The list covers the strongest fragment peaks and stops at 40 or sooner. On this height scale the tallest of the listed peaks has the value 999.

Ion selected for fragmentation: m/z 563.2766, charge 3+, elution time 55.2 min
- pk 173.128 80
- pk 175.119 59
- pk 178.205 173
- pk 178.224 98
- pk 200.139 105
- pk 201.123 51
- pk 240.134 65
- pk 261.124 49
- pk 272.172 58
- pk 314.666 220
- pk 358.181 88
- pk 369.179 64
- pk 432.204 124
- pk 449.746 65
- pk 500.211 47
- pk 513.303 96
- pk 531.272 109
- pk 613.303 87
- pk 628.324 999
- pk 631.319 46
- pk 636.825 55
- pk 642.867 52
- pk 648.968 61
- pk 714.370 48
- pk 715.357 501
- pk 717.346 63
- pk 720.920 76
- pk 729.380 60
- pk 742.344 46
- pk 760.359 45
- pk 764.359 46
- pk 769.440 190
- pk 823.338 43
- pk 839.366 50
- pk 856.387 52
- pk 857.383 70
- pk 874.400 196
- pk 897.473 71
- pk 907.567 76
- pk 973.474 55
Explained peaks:
y1 175.12
b2-H2O 240.13
y2 272.17
y5^2+ 314.67
y6^2+ 358.18
b3-H2O 369.18
y3 432.20
y4 531.27
b5-H2O 613.30
y5 628.32
b5 631.32
y6 715.36
b6-H2O 742.34
b6 760.36
b7-H2O 856.39
b7 874.40
b8 973.47
First choice: EKEMLENVSPVC[Carbamidomethyl]PR (secure, 99%)
Error: +0.6 ppm
Bond coverage: 9 of 13
Organism: Macaca mulatta
Neutral mass: 1686.808 Da
Termini: one end was not made by the enzyme

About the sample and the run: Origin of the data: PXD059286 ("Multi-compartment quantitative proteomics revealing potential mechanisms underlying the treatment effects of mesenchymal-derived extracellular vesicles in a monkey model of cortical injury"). The sample was taken from Macaca mulatta. Sample conditions: material: depleted plasma; health: cortical injury of primary motor cortex; time: 14 days after injury (before second infusion). The digesting enzyme was trypsin. MS instrument: Orbitrap Fusion Lumos | fragmentation: HCD.